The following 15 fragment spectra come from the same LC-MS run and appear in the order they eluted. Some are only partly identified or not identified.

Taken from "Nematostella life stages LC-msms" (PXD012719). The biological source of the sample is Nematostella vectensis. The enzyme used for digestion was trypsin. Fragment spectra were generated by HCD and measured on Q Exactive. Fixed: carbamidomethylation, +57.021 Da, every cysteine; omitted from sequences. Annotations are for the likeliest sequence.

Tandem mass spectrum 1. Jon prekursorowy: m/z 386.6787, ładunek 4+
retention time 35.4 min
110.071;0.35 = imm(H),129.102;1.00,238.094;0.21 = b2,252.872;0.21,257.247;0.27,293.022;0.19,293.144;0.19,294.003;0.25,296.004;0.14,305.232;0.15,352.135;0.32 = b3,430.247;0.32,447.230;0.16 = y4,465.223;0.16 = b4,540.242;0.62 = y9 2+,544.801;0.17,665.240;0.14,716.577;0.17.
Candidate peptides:
#1 [Carbamyl]-GHNIPCTHHGTNR: very weak, 30%

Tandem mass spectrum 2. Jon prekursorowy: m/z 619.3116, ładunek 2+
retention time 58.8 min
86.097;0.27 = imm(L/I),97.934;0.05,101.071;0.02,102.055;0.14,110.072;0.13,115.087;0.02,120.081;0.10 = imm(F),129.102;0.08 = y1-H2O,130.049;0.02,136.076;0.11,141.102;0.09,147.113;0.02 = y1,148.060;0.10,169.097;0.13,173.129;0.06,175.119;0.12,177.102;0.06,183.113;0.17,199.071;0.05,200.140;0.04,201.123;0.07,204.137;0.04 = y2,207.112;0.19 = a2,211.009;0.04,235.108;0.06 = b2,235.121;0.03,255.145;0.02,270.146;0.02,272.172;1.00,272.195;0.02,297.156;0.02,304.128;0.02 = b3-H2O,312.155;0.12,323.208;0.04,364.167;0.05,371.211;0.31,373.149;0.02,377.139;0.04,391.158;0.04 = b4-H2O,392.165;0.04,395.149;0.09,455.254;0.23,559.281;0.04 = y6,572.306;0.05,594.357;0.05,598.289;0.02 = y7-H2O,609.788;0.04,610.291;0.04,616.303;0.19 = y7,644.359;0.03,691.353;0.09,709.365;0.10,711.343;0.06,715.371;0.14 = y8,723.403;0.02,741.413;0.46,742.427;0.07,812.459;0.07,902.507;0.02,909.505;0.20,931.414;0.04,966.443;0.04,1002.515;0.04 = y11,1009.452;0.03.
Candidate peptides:
#1 SFSSIVGPNGSGK as its M+1 isotope: moderate, 80%

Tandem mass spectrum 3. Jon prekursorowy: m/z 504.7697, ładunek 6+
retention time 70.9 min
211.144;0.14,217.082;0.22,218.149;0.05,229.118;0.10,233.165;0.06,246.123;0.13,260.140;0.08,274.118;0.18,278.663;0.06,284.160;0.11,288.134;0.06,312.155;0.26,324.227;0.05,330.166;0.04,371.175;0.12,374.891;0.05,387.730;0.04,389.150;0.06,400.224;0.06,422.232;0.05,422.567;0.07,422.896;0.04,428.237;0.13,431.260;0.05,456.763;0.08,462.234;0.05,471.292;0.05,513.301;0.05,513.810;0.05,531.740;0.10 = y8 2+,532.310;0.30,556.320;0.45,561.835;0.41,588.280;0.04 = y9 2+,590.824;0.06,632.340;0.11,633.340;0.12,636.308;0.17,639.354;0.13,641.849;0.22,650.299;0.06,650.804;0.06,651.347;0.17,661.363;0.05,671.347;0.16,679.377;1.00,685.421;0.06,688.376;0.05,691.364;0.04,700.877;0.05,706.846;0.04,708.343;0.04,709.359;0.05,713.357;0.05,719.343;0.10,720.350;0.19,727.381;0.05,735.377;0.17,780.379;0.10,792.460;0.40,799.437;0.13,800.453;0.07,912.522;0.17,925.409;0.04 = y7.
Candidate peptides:
#1 YPSTRPLGVRPSEPPLVIHDMVHMHR as its M+2 isotope: weak, 60%

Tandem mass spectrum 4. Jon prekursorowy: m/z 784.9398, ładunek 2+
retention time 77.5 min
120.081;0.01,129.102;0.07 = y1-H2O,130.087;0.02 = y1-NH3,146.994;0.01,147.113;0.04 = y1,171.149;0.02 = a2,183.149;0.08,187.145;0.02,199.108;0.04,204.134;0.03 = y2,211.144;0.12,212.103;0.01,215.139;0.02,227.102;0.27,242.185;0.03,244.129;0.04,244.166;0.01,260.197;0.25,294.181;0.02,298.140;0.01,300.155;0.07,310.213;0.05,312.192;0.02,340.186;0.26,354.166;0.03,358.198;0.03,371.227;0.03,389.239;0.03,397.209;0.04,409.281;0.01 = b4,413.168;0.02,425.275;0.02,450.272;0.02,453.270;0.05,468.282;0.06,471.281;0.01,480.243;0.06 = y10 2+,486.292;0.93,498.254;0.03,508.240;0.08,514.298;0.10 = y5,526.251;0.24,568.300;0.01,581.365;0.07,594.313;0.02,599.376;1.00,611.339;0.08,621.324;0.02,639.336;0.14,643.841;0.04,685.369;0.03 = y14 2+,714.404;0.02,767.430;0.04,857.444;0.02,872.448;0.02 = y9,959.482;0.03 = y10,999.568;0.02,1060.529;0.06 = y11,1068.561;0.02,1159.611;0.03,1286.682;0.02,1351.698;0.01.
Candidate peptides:
#1 VVPLVTSGSVDPNVGK as its M+1 isotope: strong, 90%
Molecular formula: C69H118N18O23 | Backbone bonds with an ion: 8 of 15 | Organism: Nematostella vectensis | Stretches of unproven order: P3-L4, G8-D11, P12-V14

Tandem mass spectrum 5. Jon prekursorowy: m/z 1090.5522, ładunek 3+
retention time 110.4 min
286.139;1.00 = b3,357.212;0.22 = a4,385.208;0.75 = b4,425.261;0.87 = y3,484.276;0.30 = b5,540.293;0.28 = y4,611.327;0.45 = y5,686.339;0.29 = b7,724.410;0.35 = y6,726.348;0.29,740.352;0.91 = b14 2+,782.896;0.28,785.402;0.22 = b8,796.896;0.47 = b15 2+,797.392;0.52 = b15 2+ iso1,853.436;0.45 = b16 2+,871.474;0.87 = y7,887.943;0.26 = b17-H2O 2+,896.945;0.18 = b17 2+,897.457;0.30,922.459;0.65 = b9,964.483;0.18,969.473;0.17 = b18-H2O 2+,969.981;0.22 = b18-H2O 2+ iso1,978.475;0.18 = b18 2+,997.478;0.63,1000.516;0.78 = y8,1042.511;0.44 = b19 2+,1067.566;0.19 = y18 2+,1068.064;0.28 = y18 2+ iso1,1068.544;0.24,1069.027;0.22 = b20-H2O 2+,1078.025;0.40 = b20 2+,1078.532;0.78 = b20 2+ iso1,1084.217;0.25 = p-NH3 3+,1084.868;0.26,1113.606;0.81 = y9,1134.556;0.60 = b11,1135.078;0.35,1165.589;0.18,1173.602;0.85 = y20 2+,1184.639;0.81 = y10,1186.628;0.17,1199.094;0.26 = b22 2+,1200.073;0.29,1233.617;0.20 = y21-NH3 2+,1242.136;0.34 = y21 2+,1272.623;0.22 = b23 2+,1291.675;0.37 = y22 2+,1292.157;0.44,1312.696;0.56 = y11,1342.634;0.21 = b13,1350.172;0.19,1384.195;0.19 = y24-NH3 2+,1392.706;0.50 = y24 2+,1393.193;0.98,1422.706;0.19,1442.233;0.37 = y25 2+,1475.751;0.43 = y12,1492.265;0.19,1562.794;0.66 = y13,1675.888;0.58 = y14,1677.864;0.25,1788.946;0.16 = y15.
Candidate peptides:
#1 GVEVVSDVHPDHAHILSYQALEFLADLHR as its M+2 isotope: very strong, 99%
Molecular formula: C147H223N41O44 | Backbone bonds with an ion: 21 of 28 | Organism: Nematostella vectensis | Stretches of unproven order: G1-E3, S6-D7, P10-D11, H12-A13, L27-R29

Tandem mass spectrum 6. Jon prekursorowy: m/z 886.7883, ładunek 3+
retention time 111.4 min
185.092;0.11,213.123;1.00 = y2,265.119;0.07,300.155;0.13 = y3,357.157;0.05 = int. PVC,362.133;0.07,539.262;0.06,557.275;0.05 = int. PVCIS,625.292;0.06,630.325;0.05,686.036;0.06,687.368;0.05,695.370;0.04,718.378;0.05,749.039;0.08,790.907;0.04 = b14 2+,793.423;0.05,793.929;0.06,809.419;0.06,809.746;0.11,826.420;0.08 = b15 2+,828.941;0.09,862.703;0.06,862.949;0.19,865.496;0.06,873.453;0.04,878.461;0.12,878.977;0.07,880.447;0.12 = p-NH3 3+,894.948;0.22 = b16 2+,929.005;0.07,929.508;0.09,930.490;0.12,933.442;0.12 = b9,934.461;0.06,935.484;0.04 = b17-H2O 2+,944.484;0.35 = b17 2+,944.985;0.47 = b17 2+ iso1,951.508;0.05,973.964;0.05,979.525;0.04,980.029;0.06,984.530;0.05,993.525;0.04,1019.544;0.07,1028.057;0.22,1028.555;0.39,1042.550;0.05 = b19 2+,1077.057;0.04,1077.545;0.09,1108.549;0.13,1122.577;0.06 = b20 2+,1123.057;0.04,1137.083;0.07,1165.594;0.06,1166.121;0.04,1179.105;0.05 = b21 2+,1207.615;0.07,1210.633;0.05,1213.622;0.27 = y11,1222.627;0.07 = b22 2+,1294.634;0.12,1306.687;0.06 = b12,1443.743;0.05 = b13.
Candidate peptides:
#1 RTVMGSVSDFIIHHAHVPVCISPP as its M+2 isotope: strong, 90%
Molecular formula: C118H186N34O32S2 | Backbone bonds with an ion: 11 of 23 | Organism: Nematostella vectensis | Stretches of unproven order: R1-D9, F10-I12, P18-V19

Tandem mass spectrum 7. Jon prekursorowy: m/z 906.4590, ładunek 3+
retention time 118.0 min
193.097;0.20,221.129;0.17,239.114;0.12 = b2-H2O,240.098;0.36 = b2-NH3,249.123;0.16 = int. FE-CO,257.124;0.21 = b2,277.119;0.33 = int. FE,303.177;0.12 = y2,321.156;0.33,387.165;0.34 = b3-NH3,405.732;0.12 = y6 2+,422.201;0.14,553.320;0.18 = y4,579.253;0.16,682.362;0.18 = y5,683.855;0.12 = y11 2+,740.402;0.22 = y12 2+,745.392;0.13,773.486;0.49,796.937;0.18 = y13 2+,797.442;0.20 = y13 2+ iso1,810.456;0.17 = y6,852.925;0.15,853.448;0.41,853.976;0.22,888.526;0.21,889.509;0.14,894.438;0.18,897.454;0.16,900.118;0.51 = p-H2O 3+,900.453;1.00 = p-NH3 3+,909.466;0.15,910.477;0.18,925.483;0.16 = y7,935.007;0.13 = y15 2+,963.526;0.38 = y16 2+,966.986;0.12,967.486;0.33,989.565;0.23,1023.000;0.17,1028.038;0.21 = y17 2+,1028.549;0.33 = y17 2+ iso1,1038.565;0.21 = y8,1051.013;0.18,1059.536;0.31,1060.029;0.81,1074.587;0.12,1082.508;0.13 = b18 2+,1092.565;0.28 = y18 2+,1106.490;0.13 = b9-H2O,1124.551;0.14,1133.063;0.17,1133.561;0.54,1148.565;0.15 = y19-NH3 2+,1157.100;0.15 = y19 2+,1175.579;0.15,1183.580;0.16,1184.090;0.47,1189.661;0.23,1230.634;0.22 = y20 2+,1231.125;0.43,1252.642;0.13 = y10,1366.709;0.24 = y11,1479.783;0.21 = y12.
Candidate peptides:
#1 QQFEEEGYLIINDVLDKEHIQR as its M+1 isotope: very strong, 99%
Molecular formula: C120H186N32O40 | Backbone bonds with an ion: 16 of 21 | Organism: Nematostella vectensis | Stretches of unproven order: Y8-L9, D13-V14, H19-I20, Q21-R22

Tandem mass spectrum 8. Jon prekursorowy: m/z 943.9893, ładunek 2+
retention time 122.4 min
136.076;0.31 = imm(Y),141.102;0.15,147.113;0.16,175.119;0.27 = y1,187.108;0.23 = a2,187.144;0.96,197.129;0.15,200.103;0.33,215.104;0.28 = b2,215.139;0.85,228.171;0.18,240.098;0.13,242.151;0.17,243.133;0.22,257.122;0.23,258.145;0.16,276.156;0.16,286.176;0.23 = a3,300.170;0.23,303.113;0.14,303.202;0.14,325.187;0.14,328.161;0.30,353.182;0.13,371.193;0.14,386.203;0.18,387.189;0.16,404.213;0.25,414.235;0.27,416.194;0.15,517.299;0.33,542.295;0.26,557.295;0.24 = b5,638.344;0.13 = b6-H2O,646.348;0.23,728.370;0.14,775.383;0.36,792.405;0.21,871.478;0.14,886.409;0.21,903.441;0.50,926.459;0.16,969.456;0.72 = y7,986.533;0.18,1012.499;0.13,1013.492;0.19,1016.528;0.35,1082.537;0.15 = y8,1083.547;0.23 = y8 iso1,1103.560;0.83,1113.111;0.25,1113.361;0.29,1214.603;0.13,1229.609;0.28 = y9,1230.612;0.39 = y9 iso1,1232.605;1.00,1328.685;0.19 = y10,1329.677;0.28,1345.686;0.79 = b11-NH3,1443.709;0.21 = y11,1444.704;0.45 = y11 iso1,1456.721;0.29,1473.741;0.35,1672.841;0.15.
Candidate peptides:
#1 DVVKDVFLPWYNAYR as its M+2 isotope: very strong, 99%
Molecular formula: C91H129N21O23 | Backbone bonds with an ion: 7 of 14 | Stretches of unproven order: D1-V2, V3-K4, P9-Y14

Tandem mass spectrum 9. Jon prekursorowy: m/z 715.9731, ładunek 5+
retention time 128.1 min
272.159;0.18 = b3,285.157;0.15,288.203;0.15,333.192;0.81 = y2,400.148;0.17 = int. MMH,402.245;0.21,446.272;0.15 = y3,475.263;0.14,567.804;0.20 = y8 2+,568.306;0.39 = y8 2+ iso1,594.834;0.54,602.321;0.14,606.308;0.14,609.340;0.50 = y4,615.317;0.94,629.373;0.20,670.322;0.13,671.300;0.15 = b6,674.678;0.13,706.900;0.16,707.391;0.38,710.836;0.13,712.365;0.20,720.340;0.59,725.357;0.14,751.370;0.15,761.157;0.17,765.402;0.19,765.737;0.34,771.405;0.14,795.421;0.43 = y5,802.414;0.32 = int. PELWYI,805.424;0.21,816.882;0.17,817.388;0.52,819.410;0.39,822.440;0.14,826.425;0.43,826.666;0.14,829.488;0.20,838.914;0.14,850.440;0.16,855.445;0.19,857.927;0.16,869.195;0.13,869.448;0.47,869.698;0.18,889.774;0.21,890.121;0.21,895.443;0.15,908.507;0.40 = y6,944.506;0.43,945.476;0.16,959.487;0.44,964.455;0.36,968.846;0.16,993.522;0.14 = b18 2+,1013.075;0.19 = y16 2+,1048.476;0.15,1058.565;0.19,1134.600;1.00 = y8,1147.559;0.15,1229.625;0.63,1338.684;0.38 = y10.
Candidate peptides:
#1 TGIMMHYVDIGHGHPIILLHGFPELWYIWK as its M+2 isotope: strong, 90%
Molecular formula: C173H249N41O38S2 | Backbone bonds with an ion: 11 of 29 | Organism: Nematostella vectensis | Stretches of unproven order: T1-I3, M4-H6, Y7-H14, P15-L18, L19-H20, G21-F22, P23-E24, W29-K30

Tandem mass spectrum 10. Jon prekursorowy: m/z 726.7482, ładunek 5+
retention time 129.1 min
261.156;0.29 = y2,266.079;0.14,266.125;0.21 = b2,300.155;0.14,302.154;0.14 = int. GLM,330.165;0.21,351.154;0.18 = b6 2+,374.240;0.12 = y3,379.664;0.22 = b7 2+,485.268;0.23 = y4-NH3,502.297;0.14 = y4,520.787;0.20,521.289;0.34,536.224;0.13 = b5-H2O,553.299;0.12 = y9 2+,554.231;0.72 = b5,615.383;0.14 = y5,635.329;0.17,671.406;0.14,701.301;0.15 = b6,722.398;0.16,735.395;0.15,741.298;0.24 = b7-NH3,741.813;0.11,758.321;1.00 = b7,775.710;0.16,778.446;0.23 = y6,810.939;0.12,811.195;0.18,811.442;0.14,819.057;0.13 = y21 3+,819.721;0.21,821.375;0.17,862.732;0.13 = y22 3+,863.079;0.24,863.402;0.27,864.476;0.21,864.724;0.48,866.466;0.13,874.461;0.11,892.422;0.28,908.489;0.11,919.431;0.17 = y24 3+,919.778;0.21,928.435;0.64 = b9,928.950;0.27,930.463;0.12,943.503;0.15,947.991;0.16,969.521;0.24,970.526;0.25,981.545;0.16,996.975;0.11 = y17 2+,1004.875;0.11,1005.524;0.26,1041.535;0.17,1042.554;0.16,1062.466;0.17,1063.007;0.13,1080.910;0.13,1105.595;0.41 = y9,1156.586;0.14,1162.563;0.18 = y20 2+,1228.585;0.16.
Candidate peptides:
#1 HQSSNFGLGLMMSLMHPWTHGGDPTEYLQINK as its M+3 isotope: very strong, 99%
Molecular formula: C160H240N44O47S3 | Backbone bonds with an ion: 16 of 31 | Organism: Nematostella vectensis | Stretches of unproven order: H1-Q2, S3-N5, S13-M15, H16-D23, P24-E26, N31-K32

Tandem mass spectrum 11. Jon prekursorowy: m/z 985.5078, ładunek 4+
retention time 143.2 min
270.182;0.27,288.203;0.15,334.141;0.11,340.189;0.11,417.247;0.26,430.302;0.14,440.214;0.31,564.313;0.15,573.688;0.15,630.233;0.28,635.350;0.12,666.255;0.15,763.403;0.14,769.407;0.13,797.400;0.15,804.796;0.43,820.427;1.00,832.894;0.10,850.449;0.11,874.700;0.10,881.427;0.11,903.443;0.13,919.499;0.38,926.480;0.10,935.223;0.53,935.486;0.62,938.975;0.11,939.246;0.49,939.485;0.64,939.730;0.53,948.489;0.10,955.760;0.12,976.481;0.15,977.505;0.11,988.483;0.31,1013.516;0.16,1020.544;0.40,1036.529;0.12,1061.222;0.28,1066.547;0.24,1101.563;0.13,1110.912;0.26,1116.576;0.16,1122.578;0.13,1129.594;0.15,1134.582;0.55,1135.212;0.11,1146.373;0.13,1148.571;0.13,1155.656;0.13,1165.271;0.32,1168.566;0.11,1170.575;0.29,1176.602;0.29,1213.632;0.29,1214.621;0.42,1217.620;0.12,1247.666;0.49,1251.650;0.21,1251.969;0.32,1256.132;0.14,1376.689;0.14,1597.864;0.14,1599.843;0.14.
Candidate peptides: unidentified

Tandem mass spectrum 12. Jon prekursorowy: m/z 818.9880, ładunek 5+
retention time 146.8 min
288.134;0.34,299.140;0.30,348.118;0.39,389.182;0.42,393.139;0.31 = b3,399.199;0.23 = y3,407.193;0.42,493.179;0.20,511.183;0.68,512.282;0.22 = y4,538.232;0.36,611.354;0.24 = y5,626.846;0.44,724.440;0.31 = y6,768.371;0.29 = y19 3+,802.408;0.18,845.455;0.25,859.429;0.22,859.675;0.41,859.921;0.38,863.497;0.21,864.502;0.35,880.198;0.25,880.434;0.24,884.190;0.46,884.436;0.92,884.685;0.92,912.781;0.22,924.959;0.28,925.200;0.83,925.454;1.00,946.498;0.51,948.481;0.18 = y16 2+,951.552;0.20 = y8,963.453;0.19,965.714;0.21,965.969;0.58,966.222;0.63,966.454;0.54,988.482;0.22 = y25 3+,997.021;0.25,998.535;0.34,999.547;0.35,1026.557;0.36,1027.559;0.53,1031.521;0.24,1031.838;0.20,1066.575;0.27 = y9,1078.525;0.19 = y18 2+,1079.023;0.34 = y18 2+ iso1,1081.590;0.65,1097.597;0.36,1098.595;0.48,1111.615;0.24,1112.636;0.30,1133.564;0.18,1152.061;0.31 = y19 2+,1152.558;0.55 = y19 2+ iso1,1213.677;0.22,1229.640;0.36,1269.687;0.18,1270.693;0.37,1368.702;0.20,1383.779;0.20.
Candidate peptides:
#1 DNYYVDDIKDIADFVFEMDKQTYGHDNLIVIHDK as its M+2 isotope: moderate, 80%
#2 DN[Deamidated]YYVDDIKDIADFVFEMDKQTYGHDNLIVIHDK as its M+1 isotope: very weak, 5%
Deamidation and a 13C precursor both add about 1 Da.
Organism: Nematostella vectensis

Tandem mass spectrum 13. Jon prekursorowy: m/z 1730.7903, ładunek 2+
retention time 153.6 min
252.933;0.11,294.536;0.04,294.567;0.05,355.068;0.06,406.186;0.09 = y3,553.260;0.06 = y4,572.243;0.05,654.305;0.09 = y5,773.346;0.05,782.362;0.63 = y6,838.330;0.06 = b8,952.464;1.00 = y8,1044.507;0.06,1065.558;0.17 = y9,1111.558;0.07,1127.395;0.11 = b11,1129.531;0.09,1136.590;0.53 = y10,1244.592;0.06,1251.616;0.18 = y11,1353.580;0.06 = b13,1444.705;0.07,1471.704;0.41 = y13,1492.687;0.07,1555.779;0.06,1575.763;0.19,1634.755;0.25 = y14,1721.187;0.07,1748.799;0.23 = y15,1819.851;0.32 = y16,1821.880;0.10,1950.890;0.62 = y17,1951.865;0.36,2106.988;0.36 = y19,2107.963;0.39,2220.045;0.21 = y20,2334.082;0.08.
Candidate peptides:
#1 VSAMCGMTSSDLLGVMANYGYDAIGIQTFCAR as its M+1 isotope: very strong, 99%
Molecular formula: C146H231N39O48S5 | Backbone bonds with an ion: 17 of 31 | Stretches of unproven order: V1-T8, S9-D11, G14-V15, G20-Y21, G25-I26, C30-R32

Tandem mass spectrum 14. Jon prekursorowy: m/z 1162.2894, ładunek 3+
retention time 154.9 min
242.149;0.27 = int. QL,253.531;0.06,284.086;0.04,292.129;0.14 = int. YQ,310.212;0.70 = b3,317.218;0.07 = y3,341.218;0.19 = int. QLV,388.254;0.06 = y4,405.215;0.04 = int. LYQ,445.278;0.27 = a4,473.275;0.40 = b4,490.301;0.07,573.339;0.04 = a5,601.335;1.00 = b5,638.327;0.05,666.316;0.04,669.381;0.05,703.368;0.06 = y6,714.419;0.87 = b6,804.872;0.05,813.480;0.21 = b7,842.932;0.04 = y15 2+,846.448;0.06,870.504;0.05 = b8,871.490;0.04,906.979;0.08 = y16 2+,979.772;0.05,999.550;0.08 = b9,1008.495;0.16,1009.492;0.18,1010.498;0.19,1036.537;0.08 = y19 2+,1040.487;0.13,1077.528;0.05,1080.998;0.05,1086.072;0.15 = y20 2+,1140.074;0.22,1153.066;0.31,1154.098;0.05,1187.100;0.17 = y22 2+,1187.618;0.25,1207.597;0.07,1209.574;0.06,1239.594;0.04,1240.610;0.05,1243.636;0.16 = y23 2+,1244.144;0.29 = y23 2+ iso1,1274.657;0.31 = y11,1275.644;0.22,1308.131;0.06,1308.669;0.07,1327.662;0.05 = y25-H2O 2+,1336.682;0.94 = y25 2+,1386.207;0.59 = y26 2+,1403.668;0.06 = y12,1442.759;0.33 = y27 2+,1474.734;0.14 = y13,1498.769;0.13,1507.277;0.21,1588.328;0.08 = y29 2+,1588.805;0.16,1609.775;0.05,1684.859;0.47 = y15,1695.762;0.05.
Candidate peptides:
#1 [Delta:H(2)C(2)]-LGLYQLVGEISDVGTTKPIAEPTEMLWEAGIK: strong, 90%
Backbone bonds with an ion: 18 of 31 | Stretches of unproven order: L1-L3, S11-D12, G14-T16, P18-I19, P22-L26, W27-E28, G30-K32

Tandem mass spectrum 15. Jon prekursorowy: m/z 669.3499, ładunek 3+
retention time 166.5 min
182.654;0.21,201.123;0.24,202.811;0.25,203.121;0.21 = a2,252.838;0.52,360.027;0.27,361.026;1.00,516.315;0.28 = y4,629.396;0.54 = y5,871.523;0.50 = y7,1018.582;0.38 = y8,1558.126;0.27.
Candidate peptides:
#1 MVDIDDLNAFELLDILR as its M+1 isotope: strong, 90%
Molecular formula: C89H145N21O29S | Backbone bonds with an ion: 4 of 16 | Stretches of unproven order: M1-A9, E11-L12, D14-R17